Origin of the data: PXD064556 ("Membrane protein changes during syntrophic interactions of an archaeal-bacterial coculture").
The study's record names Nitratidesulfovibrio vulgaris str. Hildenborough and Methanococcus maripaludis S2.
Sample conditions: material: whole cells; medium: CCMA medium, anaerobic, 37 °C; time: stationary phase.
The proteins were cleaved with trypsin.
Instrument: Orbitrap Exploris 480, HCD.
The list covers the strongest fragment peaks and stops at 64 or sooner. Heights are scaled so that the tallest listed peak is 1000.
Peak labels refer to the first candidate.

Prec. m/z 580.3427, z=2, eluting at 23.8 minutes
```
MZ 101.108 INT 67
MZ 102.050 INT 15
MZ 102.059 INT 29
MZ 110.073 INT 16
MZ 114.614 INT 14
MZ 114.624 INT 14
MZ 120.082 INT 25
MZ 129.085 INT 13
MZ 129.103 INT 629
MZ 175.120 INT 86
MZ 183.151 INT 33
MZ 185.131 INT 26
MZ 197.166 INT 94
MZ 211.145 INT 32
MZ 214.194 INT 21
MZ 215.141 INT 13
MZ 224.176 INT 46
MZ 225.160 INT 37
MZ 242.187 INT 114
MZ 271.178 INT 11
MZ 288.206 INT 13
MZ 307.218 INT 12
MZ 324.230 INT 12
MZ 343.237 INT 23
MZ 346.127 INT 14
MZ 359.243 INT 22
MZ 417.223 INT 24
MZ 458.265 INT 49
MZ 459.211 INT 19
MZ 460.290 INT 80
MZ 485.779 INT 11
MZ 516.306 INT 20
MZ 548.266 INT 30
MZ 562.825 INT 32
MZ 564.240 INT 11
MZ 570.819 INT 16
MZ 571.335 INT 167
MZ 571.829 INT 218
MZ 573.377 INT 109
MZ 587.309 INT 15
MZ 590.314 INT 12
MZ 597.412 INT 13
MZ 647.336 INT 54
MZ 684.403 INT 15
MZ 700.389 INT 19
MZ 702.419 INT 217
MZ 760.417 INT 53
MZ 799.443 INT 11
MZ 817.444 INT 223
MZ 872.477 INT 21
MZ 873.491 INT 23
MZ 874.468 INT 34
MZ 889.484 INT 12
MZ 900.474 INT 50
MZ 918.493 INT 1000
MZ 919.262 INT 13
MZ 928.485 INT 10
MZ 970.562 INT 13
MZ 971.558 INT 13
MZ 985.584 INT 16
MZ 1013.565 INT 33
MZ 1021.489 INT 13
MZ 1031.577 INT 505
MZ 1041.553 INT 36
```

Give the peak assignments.
  101.108 a1
  175.120 y1
  185.131 int. AL
  214.194 a2
  215.141 int. LT
  224.176 b2-H2O
  225.160 b2-NH3
  242.187 b2
  271.178 y2-NH3
  288.206 y2
  343.237 b3
  346.127 int. TDE
  359.243 y3
  458.265 b4
  459.211 int. LTDE
  460.290 y4
  571.335 prec-H2O^2
  571.829 prec-NH3^2
  573.377 y5
  587.309 b5
  684.403 y6-H2O
  700.389 b6
  702.419 y6
  799.443 y7-H2O
  817.444 y7
  872.477 b8
  900.474 y8-H2O
  918.493 y8
  1013.565 y9-H2O
  1031.577 y9

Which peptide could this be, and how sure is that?
KLTDEITALR
Probability correct: 0.99

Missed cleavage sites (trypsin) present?
Missed cleavage count: 1; located after K1.